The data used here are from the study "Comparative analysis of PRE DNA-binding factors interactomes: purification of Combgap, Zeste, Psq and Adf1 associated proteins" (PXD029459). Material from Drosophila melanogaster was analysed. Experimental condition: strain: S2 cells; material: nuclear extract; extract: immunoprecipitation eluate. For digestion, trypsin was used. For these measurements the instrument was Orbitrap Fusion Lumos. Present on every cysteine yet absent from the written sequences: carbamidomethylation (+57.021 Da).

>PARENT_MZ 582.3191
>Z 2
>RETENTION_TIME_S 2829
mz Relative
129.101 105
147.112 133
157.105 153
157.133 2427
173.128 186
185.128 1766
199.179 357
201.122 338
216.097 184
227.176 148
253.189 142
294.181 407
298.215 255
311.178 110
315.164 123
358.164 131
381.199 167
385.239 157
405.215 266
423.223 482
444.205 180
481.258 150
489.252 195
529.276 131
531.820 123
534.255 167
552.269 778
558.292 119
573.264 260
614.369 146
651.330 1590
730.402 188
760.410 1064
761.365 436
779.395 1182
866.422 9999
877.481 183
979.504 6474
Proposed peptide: ALISQVEEFK (firm, 99%)
Chemical formula: C53H86N12O17 | Error: +0.2 ppm | Share of listed intensity explained: 89% | Backbone bonds with an ion: 8 of 9 | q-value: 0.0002 | Protein: Dynactin subunit 2 (DCTN2-p50, Q7K2D2) | Species: Drosophila melanogaster | Observed mass: 1162.624 Da
Peak labels:
147.112 y1
294.181 y2
423.223 y3
552.269 y4
651.330 y5
779.395 y6
866.422 y7
979.504 y8
185.128 b2
298.215 b3
385.239 b4
129.101 y1-H2O
405.215 y3-H2O
534.255 y4-H2O
381.199 y6-H2O^2+
481.258 y8-H2O^2+
157.133 a2
173.128 internal IS-CO
199.179 internal LI-CO
201.122 internal IS
216.097 internal SQ
227.176 internal LI
315.164 internal SQV
444.205 internal SQVE